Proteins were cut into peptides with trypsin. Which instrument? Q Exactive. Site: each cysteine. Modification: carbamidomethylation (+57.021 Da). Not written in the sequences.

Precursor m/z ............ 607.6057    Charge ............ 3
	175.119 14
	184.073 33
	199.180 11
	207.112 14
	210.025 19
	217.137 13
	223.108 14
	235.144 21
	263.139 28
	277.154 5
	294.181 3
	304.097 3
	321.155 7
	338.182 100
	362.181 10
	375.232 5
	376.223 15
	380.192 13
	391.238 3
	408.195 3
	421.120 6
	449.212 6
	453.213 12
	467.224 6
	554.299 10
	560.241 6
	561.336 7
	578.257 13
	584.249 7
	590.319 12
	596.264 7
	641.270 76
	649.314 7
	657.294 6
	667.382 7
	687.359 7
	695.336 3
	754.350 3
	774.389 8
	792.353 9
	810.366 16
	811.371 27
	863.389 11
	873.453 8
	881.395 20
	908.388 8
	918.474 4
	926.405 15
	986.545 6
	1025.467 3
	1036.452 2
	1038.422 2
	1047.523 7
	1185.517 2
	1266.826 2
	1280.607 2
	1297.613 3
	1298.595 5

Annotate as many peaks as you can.
338.18: y2, 641.27: y5, 263.14: b2, 811.37: y7, 235.14: a2, 926.41: y8, 376.22: b3, 175.12: y1, 453.21: y3, 908.39: y8-H2O, 321.16: y2-NH3, 584.25: y4, 421.12: internal MEC, 277.15: internal YL, 754.35: y6, 304.10: internal GMD, 1025.47: y9, 408.20: internal YLM, 1185.52: y10

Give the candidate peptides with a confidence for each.
VYLMECVN[+0.9840]GIGMDYR [confident, 99%]

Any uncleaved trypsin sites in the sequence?
No missed sites.

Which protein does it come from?
Plasminogen (plg, A0A1S3S8H0), residues 97 to 111.

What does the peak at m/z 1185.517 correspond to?
m/z 1185.517 = y10; the last 10 residues (CVNGIGMDYR), charge 1+.